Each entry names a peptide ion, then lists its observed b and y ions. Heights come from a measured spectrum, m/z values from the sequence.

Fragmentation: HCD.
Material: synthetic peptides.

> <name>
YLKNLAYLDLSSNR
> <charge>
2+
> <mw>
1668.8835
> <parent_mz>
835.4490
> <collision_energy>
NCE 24
• 697.375 : 100 y12(2+)
• 967.484 : 67 y8
• 1038.521 : 67 y9
• 1265.648 : 50 y11
• 576.310 : 33 y5
• 632.377 : 33 b5
• 691.337 : 33 y6
• 703.414 : 33 b6
• 804.421 : 33 y7
• 1151.605 : 17 y10

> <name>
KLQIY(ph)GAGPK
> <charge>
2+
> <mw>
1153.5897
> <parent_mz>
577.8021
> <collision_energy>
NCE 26
• 1026.502 : 100 y9
• 785.359 : 69 y7
• 242.186 : 54 b2
• 913.418 : 51 y8
• 672.275 : 45 y6
• 911.439 : 32 b8
• 513.755 : 25 y9(2+)
• 301.187 : 23 y3
• 244.166 : 21 y2
• 370.245 : 21 b3
• 457.213 : 17 y8(2+)
• 854.417 : 15 b7
• 429.246 : 14 y5
• 483.329 : 13 b4
• 372.224 : 6 y4
• 726.359 : 6 b5
• 147.113 : 2 y1
• 783.380 : 2 b6
• 1008.491 : 2 b9

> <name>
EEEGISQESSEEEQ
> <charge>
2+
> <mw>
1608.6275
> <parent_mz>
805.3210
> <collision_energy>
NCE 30
• 147.076 : 100 y1
• 1334.523 : 41 b12
• 902.374 : 40 b8
• 1463.566 : 40 b13
• 259.092 : 33 b2
• 1205.480 : 29 b11
• 1076.438 : 21 b10
• 989.406 : 20 b9
• 773.331 : 19 b7
• 645.273 : 17 b6
• 276.119 : 16 y2
• 388.135 : 13 b3

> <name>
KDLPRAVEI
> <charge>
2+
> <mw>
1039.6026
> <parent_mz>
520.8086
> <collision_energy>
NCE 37
• 684.404 : 100 y6
• 912.515 : 91 y8
• 797.488 : 75 y7
• 244.129 : 15 b2
• 132.102 : 14 y1
• 909.515 : 13 b8
• 780.473 : 10 b7
• 681.404 : 6 b6
• 357.213 : 5 b3
• 587.351 : 5 y5
• 455.261 : 4 b8(2+)
• 294.179 : 2 y5(2+)
• 390.740 : 2 b7(2+)
• 610.367 : 1 b5

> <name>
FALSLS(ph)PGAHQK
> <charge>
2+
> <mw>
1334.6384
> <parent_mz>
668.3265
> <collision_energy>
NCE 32
• 637.342 : 100 y6
• 219.113 : 95 b2
• 1004.456 : 24 y9
• 412.230 : 22 y3
• 332.197 : 16 b3
• 804.340 : 16 y7
• 275.171 : 11 y2
• 419.229 : 11 b4
• 540.289 : 11 y5
• 147.113 : 9 y1
• 559.274 : 8 y10(2+)
• 1117.540 : 7 y10
• 483.267 : 6 y4
• 917.424 : 6 y8
• 319.174 : 3 y6(2+)
• 502.732 : 3 y9(2+)
• 402.674 : 2 y7(2+)
• 459.216 : 2 y8(2+)
• 594.792 : 2 y11(2+)

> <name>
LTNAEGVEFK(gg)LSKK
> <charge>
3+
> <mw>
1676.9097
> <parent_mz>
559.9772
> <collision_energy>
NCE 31
• 732.396 : 100 y12(2+)
• 782.920 : 71 y13(2+)
• 675.375 : 43 y11(2+)
• 639.856 : 28 y10(2+)
• 993.573 : 26 y7
• 215.139 : 24 b2
• 575.335 : 23 y9(2+)
• 1149.663 : 20 y9
• 864.530 : 17 y6
• 362.240 : 9 y3
• 1278.705 : 9 y10
• 147.113 : 8 y1
• 475.324 : 8 y4
• 717.462 : 6 y5
• 275.208 : 4 y2
• 329.182 : 4 b3
• 497.290 : 4 y7(2+)
• 1092.641 : 4 y8
• 432.769 : 3 y6(2+)
• 546.824 : 2 y8(2+)
• 1349.742 : 2 y11

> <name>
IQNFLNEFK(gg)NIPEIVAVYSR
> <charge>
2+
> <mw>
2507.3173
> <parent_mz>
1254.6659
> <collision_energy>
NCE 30
• 1033.568 : 100 y9
• 425.214 : 31 y3
• 595.320 : 29 y5
• 1260.695 : 20 y11
• 694.388 : 15 y6
• 1146.652 : 15 y10
• 503.261 : 13 b4
• 356.193 : 12 b3
• 242.150 : 10 b2
• 262.151 : 10 y2
• 524.283 : 10 y4
• 807.472 : 9 y7
• 859.431 : 8 b7
• 1502.833 : 8 y12
• 1475.764 : 6 b11
• 1362.680 : 5 b10
• 1649.901 : 5 y13
• 175.119 : 4 y1
• 616.345 : 4 b5
• 1248.637 : 4 b9

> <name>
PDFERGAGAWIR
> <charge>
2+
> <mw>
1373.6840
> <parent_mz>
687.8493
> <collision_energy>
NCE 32
• 581.809 : 100 y10(2+)
• 175.119 : 26 y1
• 730.399 : 16 y7
• 443.754 : 12 y8(2+)
• 1087.496 : 12 b10
• 901.416 : 9 b9
• 213.087 : 7 b2
• 1200.580 : 6 b11
• 639.323 : 5 y11(2+)
• 544.251 : 4 b10(2+)
• 645.299 : 4 b5
• 602.341 : 3 y5
• 288.203 : 2 y2
• 360.155 : 2 b3
• 474.282 : 2 y3
• 489.198 : 2 b4
• 673.378 : 2 y6
• 773.358 : 2 b7
• 451.212 : 1 b9(2+)
• 545.319 : 1 y4
• 830.379 : 1 b8

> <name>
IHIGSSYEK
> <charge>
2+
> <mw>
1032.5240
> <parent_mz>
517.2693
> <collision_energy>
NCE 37
• 251.150 : 100 b2
• 783.388 : 81 y7
• 670.304 : 62 y6
• 460.727 : 61 y8(2+)
• 147.113 : 22 y1
• 364.234 : 15 b3
• 920.447 : 7 y8
• 613.283 : 6 y5

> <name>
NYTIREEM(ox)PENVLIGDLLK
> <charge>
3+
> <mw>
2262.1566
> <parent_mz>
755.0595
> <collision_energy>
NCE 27
• 993.532 : 100 y17(2+)
• 1053.467 : 78 b8
• 771.497 : 76 y7
• 984.609 : 65 y9
• 658.413 : 48 y6
• 746.840 : 39 b12(2+)
• 605.856 : 35 y11(2+)
• 278.114 : 33 b2
• 545.329 : 33 y5
• 943.009 : 30 y16(2+)
• 1210.704 : 30 y11
• 870.566 : 24 y8
• 886.467 : 20 y15(2+)
• 906.432 : 20 b7
• 147.113 : 15 y1
• 640.285 : 15 b10(2+)
• 777.389 : 15 b6
• 379.161 : 13 b3
• 803.383 : 13 b13(2+)
• 527.237 : 11 b8(2+)
• 1075.064 : 11 y18(2+)
• 260.197 : 9 y2
• 679.373 : 9 y12(2+)